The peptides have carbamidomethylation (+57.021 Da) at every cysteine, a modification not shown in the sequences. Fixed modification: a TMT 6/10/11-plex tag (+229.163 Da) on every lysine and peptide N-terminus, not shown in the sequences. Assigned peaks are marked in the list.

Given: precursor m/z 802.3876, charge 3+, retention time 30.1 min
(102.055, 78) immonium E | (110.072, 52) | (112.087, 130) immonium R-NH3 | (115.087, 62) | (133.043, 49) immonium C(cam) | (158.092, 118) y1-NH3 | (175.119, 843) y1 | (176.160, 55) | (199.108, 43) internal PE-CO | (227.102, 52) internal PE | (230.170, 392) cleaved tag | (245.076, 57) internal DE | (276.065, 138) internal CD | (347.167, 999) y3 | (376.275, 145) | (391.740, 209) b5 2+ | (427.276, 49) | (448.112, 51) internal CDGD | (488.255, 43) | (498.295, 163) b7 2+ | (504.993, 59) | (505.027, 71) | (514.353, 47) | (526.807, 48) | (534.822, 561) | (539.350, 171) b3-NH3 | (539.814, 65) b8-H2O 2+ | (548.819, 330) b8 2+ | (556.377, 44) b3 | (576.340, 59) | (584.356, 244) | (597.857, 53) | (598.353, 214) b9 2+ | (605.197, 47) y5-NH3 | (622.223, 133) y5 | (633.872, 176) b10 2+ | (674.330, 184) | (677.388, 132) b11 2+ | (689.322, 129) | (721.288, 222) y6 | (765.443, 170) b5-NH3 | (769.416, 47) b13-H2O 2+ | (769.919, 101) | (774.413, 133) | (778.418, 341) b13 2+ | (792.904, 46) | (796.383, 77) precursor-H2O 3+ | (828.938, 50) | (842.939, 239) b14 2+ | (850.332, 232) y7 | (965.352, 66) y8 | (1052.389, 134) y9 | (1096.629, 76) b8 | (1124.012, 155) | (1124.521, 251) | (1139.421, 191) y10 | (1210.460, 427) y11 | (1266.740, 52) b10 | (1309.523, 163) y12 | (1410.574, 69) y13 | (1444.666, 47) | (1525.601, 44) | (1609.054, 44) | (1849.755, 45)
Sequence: AVRPEVNTVASSDEVCDGDR (prob. 99%)
Modified residues: only the fixed ones; Elemental formula: C94[13C]4H162N29[15N]O38S; Theoretical neutral mass: 2404.1492 Da; Mass error: -3.4 ppm; Explained intensity: 72%; Source protein: Lysine-specific demethylase PHF2 (PHF2, O75151); Protein positions: 448-467; Protein's organism: Homo sapiens; Order not shown by the fragments: A1-R3, P4-E5, V6-N7, C16-D17, G18-D19

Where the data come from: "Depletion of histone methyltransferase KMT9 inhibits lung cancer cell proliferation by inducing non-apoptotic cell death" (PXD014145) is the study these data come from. This sample is of Homo sapiens origin. Recorded for this sample: strain: A549; material: cells; time: 3 days after transfection; medium: DMEM with 10% fetal calf serum; mixed conditions: siControl and siKMT9alpha knock-down, 4 replicates each. Proteolytic enzyme: trypsin. Note that the data were acquired on Q Exactive with HCD fragmentation.